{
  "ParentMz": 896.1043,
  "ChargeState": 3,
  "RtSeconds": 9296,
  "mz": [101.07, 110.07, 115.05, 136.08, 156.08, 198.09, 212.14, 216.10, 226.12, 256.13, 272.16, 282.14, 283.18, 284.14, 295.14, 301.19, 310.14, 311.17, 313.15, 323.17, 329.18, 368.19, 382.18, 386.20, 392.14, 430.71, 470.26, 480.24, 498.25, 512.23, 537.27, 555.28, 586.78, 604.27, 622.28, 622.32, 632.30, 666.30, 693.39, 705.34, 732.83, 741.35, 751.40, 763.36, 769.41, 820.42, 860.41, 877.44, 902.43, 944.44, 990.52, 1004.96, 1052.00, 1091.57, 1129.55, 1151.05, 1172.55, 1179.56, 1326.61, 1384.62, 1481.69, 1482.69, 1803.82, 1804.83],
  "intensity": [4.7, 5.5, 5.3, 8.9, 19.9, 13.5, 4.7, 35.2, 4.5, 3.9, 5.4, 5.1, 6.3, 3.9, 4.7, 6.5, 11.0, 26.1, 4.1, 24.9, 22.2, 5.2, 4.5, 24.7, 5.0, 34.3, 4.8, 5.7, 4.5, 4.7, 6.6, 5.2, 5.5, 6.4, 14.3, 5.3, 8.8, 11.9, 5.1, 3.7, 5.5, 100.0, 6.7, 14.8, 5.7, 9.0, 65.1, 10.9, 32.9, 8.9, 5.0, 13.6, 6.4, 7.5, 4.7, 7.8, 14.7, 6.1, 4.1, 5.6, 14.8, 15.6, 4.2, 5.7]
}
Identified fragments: 101.07 [Imm-Q], 110.07 [Imm-H], 115.05 [b1], 156.08 [y1], 198.09 [b2-H2O], 216.10 [b2], 226.12 [int(PQ)], 256.13 [int(GPT)], 272.16 [int(TLG)], 284.14 [y2], 295.14 [int(PSQ-H2O)], 301.19 [a3], 310.14 [int(PPD)], 311.17 [b3-H2O], 313.15 [int(PSQ)], 323.17 [int(PPQ)], 329.18 [b3], 368.19 [b4-H2O], 382.18 [y7++], 386.20 [b4], 430.71 [y8++], 498.25 [int(PTPTT)], 512.23 [y4], 586.78 [y11++], 622.32 [int(PTTPPQ)], 632.30 [int(PPQPPD)], 666.30 [y6], 732.83 [y14-NH3++], 741.35 [y14++], 763.36 [y7], 860.41 [y8], 902.43 [y17++], 944.44 [y18-NH3++], 1052.00 [y20++], 1151.05 [y22++], 1172.55 [y11], 1179.56 [y23++], 1384.62 [y13], 1481.69 [y14], 1482.69 [y14 M+1]
Candidates, best first: {"[+43.0058]-ATLGPTPTTPPQPPDPSQPPPGPMQH": "99%"}
Mods: carbamylation on the N-terminus
Formula: C118H180N32O38S
Monoisotopic mass: 2685.2857 Da
Precursor mass error: +2.0 ppm
Bonds covered: 15 of 25
Species: Homo sapiens

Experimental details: Species: Homo sapiens. These are HCD spectra.